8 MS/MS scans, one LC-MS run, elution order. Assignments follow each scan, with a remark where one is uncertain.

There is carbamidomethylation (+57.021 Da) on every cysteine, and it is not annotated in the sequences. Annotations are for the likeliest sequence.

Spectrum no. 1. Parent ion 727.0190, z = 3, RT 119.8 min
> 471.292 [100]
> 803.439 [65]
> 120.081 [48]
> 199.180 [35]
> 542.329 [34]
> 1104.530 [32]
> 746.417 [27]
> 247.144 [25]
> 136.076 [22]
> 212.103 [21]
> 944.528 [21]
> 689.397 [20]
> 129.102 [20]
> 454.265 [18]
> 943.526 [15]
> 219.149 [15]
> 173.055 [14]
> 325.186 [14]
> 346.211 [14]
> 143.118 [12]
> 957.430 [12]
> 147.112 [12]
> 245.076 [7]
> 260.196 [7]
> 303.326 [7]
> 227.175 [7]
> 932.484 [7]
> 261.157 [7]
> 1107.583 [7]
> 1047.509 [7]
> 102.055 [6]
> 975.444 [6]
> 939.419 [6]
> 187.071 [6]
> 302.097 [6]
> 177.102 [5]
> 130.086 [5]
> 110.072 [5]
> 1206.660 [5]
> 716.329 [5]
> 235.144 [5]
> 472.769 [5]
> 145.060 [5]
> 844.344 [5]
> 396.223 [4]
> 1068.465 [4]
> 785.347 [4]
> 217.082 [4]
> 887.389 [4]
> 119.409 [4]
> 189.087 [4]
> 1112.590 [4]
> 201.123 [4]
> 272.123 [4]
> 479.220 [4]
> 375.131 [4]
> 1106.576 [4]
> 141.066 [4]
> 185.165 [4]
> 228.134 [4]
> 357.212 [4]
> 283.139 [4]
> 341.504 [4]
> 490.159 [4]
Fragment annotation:
| m/z | ion |
|---|---|
| 471.29 | y4 |
| 803.44 | y8 |
| 120.08 | Imm-F |
| 199.18 | a2 |
| 542.33 | y5 |
| 1104.53 | y11 |
| 746.42 | y7 |
| 212.10 | internal-PN |
| 689.40 | y6 |
| 129.10 | y1-H2O |
| 454.27 | y4-NH3 |
| 173.06 | internal-DG |
| 325.19 | internal-PNL |
| 957.43 | b10-H2O |
| 147.11 | y1 |
| 245.08 | internal-DE |
| 260.20 | y2 |
| 227.18 | b2 |
| 932.48 | y9 |
| 1047.51 | y10 |
| 102.06 | Imm-E |
| 975.44 | b10 |
| 187.07 | internal-GE |
| 302.10 | internal-GDE |
| 130.09 | y1-NH3 |
| 716.33 | b7 |
| 145.06 | internal-DG-CO |
| 396.22 | internal-APNL |
| 785.35 | b8-H2O |
| 217.08 | internal-ES |
| 189.09 | internal-ST |
| 272.12 | internal-VGD |
| 375.13 | internal-GMGE |
| 228.13 | internal-NL |
| 357.21 | y3-NH3 |
| 283.14 | internal-APN |
First choice: IIDGMGESTAVGDEGGFAPNLK with an M+1 precursor
Probability: 99%
Modified residues: none
Share of listed intensity explained: 72%
Cleavages seen: 13 of 21
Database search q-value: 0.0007
Precursor neutral mass: 2178.035 Da (M+1 peak)

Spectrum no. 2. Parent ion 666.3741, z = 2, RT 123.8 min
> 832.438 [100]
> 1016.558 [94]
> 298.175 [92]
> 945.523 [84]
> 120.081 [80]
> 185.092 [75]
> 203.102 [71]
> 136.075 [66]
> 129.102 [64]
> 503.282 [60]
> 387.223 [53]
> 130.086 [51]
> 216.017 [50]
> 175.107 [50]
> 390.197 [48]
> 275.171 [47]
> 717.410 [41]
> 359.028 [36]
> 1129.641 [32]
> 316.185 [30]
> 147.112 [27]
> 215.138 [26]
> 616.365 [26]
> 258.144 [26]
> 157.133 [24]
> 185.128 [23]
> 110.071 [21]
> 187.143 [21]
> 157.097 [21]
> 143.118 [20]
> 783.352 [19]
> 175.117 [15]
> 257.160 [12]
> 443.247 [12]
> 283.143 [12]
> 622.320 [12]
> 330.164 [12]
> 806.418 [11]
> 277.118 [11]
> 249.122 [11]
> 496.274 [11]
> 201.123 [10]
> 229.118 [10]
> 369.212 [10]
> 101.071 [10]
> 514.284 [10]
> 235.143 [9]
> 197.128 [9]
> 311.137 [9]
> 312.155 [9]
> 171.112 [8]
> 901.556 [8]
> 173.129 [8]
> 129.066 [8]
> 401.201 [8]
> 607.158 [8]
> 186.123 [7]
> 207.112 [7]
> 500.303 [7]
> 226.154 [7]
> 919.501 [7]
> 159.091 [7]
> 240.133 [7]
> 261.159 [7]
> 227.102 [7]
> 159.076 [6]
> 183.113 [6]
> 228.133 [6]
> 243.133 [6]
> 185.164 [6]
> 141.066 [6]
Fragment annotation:
| m/z | ion |
|---|---|
| 832.44 | y7 |
| 1016.56 | y9 |
| 298.18 | b3-H2O |
| 945.52 | y8 |
| 185.09 | b2-H2O |
| 203.10 | b2 |
| 129.10 | y1-H2O |
| 503.28 | y4 |
| 387.22 | b4 |
| 130.09 | y1-NH3 |
| 175.11 | a2 |
| 390.20 | y3 |
| 275.17 | y2 |
| 717.41 | y6 |
| 1129.64 | y10 |
| 316.19 | b3 |
| 147.11 | y1 |
| 215.14 | internal-TL |
| 616.37 | y5 |
| 258.14 | y2-NH3 |
| 157.13 | internal-LA-CO |
| 185.13 | internal-LA |
| 187.14 | internal-TL-CO |
| 257.16 | y2-H2O |
| 443.25 | internal-IDTI |
| 330.16 | internal-IDT |
| 201.12 | internal-ID-CO |
| 229.12 | internal-ID |
| 369.21 | b4-H2O |
| 101.07 | Imm-Q |
| 197.13 | internal-TL-H2O |
| 312.16 | internal-IDT-H2O |
| 401.20 | internal-AIDT |
| 500.30 | b5 |
First choice: TTLAIDTIIN(deam)QK
Probability: 95%
Modified residues: deamidation on N10
Precursor mass error: -0.6 ppm
Share of listed intensity explained: 70%
Cleavages seen: 10 of 11
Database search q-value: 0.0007
Precursor neutral mass: 1330.734 Da

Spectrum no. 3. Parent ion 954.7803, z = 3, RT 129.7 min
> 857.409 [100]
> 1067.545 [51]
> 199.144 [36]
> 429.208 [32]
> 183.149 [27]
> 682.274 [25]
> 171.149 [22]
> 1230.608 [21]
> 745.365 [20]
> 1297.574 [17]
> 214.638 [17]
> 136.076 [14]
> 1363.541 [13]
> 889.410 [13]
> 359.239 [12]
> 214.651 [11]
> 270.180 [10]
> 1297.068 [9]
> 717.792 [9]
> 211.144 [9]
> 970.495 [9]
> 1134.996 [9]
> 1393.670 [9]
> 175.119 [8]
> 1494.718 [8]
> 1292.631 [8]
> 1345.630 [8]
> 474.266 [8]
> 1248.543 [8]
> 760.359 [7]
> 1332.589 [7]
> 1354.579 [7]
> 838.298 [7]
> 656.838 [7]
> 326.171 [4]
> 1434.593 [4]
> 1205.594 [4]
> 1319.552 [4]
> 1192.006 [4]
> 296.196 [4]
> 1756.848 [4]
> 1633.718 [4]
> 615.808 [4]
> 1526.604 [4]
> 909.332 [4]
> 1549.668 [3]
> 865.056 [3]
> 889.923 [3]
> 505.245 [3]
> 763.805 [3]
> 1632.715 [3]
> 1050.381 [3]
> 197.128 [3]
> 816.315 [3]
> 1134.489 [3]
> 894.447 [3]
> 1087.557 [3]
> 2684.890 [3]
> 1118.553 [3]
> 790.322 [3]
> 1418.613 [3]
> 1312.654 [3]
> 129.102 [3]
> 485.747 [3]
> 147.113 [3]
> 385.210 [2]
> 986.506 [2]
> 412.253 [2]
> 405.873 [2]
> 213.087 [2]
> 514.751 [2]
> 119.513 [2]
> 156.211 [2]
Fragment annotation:
| m/z | ion |
|---|---|
| 857.41 | y8 |
| 1067.55 | y10 |
| 199.14 | b2 |
| 429.21 | y8^2 |
| 183.15 | internal-PL-CO |
| 171.15 | a2 |
| 1230.61 | y11 |
| 1297.57 | y23^2 13C |
| 136.08 | Imm-Y |
| 359.24 | y3 |
| 270.18 | b3 |
| 1297.07 | y23^2 |
| 211.14 | internal-PL |
| 970.50 | y9 |
| 175.12 | y1 |
| 1345.63 | y12 |
| 474.27 | y4 |
| 1248.54 | y22^2 |
| 760.36 | y7 |
| 1332.59 | y24^2 |
| 326.17 | internal-PLD |
| 1319.55 | b12 |
| 1192.01 | y21^2 |
| 1633.72 | b15 13C |
| 615.81 | y11^2 |
| 865.06 | y23^3 |
| 1632.72 | b15 |
| 1134.49 | y20^2 |
| 1418.61 | b13 |
| 485.75 | y9^2 |
| 213.09 | internal-DP |
First choice: VVAPLDTNCDPDVVDYPIPGNDDAIR, carrying a sodium ion in place of a proton (+21.982 Da) at an undetermined site
Probability: 90%
Precursor neutral mass: 2861.319 Da

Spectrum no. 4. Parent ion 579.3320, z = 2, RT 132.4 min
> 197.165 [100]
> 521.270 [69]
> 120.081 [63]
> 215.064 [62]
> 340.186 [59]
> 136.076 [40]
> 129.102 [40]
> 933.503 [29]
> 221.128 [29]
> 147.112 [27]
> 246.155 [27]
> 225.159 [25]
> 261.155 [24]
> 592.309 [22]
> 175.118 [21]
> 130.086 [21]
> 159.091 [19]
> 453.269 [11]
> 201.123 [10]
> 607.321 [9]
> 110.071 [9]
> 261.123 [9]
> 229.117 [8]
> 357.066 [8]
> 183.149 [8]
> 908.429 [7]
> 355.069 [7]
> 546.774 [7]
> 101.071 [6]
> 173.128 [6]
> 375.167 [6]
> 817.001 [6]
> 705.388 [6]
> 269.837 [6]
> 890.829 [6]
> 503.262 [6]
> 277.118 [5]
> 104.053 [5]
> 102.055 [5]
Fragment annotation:
| m/z | ion |
|---|---|
| 197.17 | a2 |
| 521.27 | y4 |
| 340.19 | b3 |
| 136.08 | Imm-Y |
| 129.10 | y1-H2O |
| 933.50 | y8 |
| 147.11 | y1 |
| 225.16 | b2 |
| 261.16 | y2 |
| 592.31 | y5 |
| 130.09 | y1-NH3 |
| 453.27 | b4 |
| 201.12 | internal-DL-CO |
| 261.12 | internal-PY |
| 229.12 | internal-DL |
| 375.17 | internal-PYN |
| 705.39 | y6 |
| 503.26 | y4-H2O |
First choice: (+26)-VVDLLAPYNK
Probability: 90%
Modified residues: an acetaldehyde adduct on the N-terminus
Precursor mass error: +0.2 ppm
Share of listed intensity explained: 61%
Cleavages seen: 7 of 9
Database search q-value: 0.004
Precursor neutral mass: 1156.649 Da

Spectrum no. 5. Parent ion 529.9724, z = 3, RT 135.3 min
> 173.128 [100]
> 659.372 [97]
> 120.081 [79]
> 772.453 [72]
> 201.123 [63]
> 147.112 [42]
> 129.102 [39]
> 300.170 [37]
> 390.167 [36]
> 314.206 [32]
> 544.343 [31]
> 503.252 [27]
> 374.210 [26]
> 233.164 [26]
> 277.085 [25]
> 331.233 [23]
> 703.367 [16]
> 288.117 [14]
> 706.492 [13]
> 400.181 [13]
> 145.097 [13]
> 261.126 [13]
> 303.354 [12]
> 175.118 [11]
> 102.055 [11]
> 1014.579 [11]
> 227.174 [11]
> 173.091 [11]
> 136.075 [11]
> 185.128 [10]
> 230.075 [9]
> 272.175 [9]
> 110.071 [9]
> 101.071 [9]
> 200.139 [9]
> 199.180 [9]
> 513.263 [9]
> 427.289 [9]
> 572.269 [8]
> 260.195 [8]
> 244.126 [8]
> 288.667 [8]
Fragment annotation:
| m/z | ion |
|---|---|
| 173.13 | a2 |
| 659.37 | y6 |
| 772.45 | y7 |
| 201.12 | b2 |
| 147.11 | y1 |
| 129.10 | y1-H2O |
| 390.17 | internal-IM(ox)E |
| 314.21 | b3 |
| 544.34 | y5 |
| 503.25 | internal-IIM(ox)E |
| 374.21 | internal-IIM(ox) |
| 277.09 | internal-M(ox)E |
| 331.23 | y3 |
| 703.37 | b6 |
| 400.18 | internal-N(deam)NVA |
| 261.13 | internal-IM(ox) |
| 102.06 | Imm-E |
| 1014.58 | y9 |
| 227.17 | internal-II |
| 185.13 | internal-AL |
| 230.08 | internal-N(deam)N |
| 199.18 | internal-II-CO |
| 427.29 | b4 |
| 260.20 | y2 |
First choice: TVIIM(ox)ELIN(deam)NVALK
Probability: 98%
Modified residues: oxidation on M5 and deamidation on N9
Precursor mass error: +0.0 ppm
Share of listed intensity explained: 71%
Cleavages seen: 11 of 13
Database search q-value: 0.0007
Precursor neutral mass: 1586.895 Da

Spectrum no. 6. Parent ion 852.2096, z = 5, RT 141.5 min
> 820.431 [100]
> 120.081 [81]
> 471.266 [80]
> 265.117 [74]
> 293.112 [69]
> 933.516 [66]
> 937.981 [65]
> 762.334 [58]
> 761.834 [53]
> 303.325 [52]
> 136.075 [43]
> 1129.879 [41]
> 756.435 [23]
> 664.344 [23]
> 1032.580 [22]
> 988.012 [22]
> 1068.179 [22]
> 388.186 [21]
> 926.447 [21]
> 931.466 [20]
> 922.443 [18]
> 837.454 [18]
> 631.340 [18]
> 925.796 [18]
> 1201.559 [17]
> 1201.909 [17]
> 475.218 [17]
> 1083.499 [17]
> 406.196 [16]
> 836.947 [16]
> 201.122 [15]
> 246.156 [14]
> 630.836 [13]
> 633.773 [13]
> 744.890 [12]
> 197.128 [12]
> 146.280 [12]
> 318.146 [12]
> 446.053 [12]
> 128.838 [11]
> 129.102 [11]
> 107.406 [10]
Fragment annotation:
| m/z | ion |
|---|---|
| 120.08 | Imm-F |
| 471.27 | y4 |
| 265.12 | a2 |
| 293.11 | b2 |
| 937.98 | y16^2 |
| 136.08 | Imm-Y |
| 388.19 | b3-H2O |
| 837.45 | y14^2 13C |
| 631.34 | y10^2 13C |
| 925.80 | y24^3 |
| 406.20 | b3 |
| 836.95 | y14^2 |
| 201.12 | internal-VT |
| 246.16 | y2 |
| 630.84 | y10^2 |
| 744.89 | y12^2 |
First choice: EYIFTSESVTEGHPDKM(ox)ADQVSDAILDYIIERDPQAR with an M+2 precursor
Probability: 80%
Precursor neutral mass: 4256.012 Da (M+2 peak)

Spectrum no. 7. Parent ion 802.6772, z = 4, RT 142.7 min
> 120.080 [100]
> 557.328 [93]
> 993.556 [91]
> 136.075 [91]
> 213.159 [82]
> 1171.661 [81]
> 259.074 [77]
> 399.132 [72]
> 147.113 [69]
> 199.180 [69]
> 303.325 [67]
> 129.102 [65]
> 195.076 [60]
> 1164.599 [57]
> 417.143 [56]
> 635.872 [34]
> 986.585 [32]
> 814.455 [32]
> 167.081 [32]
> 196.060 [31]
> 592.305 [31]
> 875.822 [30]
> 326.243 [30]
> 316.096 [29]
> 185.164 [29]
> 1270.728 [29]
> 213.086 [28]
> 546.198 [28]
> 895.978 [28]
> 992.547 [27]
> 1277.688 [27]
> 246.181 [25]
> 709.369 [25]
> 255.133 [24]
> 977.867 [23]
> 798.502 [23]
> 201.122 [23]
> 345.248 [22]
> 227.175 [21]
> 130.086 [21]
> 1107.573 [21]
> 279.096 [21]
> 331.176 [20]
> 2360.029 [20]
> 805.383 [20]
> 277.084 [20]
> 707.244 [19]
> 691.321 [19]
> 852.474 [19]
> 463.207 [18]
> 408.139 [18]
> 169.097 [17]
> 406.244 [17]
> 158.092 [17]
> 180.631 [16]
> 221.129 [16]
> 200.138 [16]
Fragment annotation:
| m/z | ion |
|---|---|
| 120.08 | Imm-F |
| 557.33 | y5 |
| 136.08 | Imm-Y |
| 213.16 | internal-IV |
| 1171.66 | y11 |
| 259.07 | b2-H2O |
| 147.11 | y1 |
| 129.10 | y1-H2O |
| 417.14 | b4-H2O |
| 635.87 | y12^2 |
| 986.59 | y9 |
| 814.46 | y15^2 |
| 875.82 | y24^3 |
| 316.10 | b3-H2O |
| 185.16 | internal-IV-CO |
| 1270.73 | y12 |
| 213.09 | b2-CH4SO |
| 895.98 | y16^2 |
| 246.18 | y2 |
| 798.50 | y7 |
| 345.25 | y3 |
| 130.09 | y1-NH3 |
| 279.10 | internal-YD |
| 277.08 | b2 |
| 408.14 | internal-YDE |
| 169.10 | internal-PA |
First choice: EM(ox)GTFANLRPAIVYDELVNASTLKPDVVK with an M+1 precursor
Probability: 90%
Modified residues: oxidation on M2
Share of listed intensity explained: 54%
Cleavages seen: 12 of 28
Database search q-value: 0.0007
Precursor neutral mass: 3206.680 Da (M+1 peak)

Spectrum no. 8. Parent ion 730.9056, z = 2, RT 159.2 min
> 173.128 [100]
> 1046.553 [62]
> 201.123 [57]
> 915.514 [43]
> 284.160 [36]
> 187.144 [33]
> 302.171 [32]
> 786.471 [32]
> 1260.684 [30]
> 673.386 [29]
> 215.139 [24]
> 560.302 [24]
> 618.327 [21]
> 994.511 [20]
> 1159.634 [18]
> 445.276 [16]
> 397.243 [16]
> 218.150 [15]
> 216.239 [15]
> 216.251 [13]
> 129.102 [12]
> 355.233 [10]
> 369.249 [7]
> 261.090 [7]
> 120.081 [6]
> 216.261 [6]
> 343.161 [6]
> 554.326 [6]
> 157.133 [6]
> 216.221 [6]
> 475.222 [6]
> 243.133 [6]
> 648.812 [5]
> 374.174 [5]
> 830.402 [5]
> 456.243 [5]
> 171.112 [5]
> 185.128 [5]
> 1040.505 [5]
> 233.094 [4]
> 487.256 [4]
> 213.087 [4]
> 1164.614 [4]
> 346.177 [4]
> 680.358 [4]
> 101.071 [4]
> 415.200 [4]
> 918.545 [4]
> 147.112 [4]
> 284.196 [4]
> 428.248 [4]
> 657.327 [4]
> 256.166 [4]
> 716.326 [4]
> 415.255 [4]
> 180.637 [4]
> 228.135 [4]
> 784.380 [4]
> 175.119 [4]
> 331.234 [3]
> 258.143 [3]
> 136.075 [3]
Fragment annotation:
| m/z | ion |
|---|---|
| 173.13 | a2 |
| 1046.55 | y9 |
| 201.12 | b2 |
| 915.51 | y8 |
| 284.16 | b3-H2O |
| 187.14 | internal-TL-CO |
| 302.17 | b3 |
| 786.47 | y7 |
| 1260.68 | y11 |
| 673.39 | y6 |
| 215.14 | internal-TL |
| 560.30 | y5 |
| 1159.63 | y10 |
| 445.28 | y4 |
| 397.24 | b4-H2O |
| 218.15 | y2 |
| 129.10 | y1-H2O |
| 261.09 | internal-ME |
| 343.16 | internal-IN(deam)N |
| 157.13 | internal-IA-CO |
| 475.22 | internal-TLME |
| 243.13 | internal-EL |
| 374.17 | internal-LME |
| 456.24 | internal-LIN(deam)N |
| 185.13 | internal-IA |
| 233.09 | internal-ME-CO |
| 487.26 | internal-LMEL |
| 346.18 | internal-TLM |
| 147.11 | y1 |
| 428.25 | y4-NH3 |
| 657.33 | b6-H2O |
| 415.26 | b4 |
| 228.14 | internal-NI |
| 331.23 | y3 |
First choice: TVTLMELIN(deam)NIAK
Probability: 98%
Modified residues: deamidation on N9
Precursor mass error: +0.7 ppm
Share of listed intensity explained: 78%
Cleavages seen: 11 of 12
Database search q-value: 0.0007
Precursor neutral mass: 1459.797 Da

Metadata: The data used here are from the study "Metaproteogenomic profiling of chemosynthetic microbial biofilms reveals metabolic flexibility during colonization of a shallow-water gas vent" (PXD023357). Sample details: organism: microbial mat metagenome (Epsilon- and Gammaproteobacteria); material: filamentous microbial biofilm; setting: shallow-water marine gas vent, about 3 m depth; extract: total protein, Laemmli buffer and urea, in-gel trypsin digest; method: label-free nanoLC-MS/MS, C18, Q Exactive HF, data-dependent acquisition. enzyme=trypsin.